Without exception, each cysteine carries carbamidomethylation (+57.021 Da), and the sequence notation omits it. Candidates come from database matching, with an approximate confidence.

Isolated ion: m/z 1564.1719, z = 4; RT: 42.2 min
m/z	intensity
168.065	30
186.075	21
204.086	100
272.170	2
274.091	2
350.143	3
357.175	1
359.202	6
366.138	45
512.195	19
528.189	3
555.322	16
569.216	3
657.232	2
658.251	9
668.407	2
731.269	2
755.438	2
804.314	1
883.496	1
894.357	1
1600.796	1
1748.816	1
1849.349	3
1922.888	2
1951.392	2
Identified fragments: no assignments
Top candidate: unassigned

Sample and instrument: Digested with trypsin. Dissociation method: HCD.